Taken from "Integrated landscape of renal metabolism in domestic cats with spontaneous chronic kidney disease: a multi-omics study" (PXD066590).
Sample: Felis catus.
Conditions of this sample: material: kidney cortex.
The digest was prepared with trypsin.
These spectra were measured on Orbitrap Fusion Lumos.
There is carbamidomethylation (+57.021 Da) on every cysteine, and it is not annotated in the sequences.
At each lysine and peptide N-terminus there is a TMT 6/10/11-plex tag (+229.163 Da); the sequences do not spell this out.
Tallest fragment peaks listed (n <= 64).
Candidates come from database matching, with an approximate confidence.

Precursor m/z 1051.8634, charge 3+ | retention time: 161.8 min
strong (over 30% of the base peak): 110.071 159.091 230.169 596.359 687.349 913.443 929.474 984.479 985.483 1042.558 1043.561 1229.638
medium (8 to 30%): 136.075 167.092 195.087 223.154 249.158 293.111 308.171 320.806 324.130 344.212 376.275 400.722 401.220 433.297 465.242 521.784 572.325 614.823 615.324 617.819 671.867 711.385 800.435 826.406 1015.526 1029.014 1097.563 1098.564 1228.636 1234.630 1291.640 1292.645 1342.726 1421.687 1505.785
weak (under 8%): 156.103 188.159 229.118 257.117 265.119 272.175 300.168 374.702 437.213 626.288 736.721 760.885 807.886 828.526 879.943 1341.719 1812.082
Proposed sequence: NVEDIELWLYEVEGHLASDDYGK isolated at M+1, low
Measured neutral mass: 3152.568 Da (M+1 peak)
Ions assigned:
m/z 1043.561: b7 iso1
m/z 1042.558: b7
m/z 159.091: imm(W)
m/z 929.474: b6
m/z 985.483: y7 iso1
m/z 984.479: y7
m/z 687.349: b4
m/z 596.359: y3
m/z 913.443: y6
m/z 110.071: imm(H)
m/z 230.169: intact tag
m/z 1229.638: b8 iso1
m/z 433.297: y2
m/z 1098.564: y8 iso1
m/z 800.435: b5
m/z 1097.563: y8
m/z 711.385: y4
m/z 136.075: imm(Y)
m/z 1292.645: y10 iso1
m/z 1342.726: b9 iso1
m/z 1291.640: y10
m/z 344.212: b1
m/z 195.087: internal-GH
m/z 293.111: internal-YE
m/z 1228.636: b8
m/z 376.275: y1
m/z 826.406: y5
m/z 324.130: internal-EGH
m/z 572.325: b3
m/z 1234.630: y9
m/z 167.092: internal-GH-CO
m/z 308.171: internal-GHL
m/z 617.819: y9^2
m/z 1341.719: b9
m/z 300.168: internal-LW
m/z 229.118: internal-VE
m/z 437.213: internal-EGHL
m/z 272.175: internal-LW-CO
m/z 265.119: internal-YE-CO